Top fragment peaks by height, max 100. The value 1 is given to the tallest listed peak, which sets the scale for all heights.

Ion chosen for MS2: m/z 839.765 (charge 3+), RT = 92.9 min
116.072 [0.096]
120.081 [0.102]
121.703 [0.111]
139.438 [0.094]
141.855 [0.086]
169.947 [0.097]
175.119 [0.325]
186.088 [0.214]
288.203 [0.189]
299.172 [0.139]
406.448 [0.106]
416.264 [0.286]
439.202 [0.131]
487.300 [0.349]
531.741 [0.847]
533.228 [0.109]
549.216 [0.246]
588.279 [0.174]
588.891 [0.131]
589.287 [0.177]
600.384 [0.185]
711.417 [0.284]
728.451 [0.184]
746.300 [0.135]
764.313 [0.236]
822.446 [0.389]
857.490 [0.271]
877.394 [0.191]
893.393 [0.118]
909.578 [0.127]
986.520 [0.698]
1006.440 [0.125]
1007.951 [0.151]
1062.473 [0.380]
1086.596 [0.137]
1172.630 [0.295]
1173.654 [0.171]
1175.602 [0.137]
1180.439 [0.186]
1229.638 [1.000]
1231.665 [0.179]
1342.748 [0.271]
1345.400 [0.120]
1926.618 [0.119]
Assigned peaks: {"y1": 175.12, "int QG": 186.09, "y2": 288.20, "int IQG": 299.17, "y3": 416.26, "y4": 487.30, "b4": 549.22, "y5": 600.38, "y6-NH3": 711.42, "y6": 728.45, "b6-H2O": 746.30, "b6": 764.31, "y7": 857.49, "b7": 877.39, "y8": 986.52, "b9": 1062.47, "y10": 1172.63, "y11": 1229.64, "y12": 1342.75}
Plausible peptides: {"C(cam)M(ox)QLSQIQGLIGSVEEQLAQLR": "almost certain"}
Mods: carbamidomethylation on C1 and oxidation on M2 | Formula: C105H181N31O36S2 | Explained intensity: 58% | Species: Homo sapiens | Observed mass: 2516.273 Da | Order not shown by the fragments: C1-L4, S5-Q6, Q8-G9, S13-V14

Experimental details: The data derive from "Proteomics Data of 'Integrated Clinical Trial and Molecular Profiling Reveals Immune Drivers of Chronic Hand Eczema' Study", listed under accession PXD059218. The analysed material came from Homo sapiens. Conditions of this sample: material: skin. Proteins were proteolysed with trypsin. The spectra come from Orbitrap Exploris 480, and fragmentation was by HCD.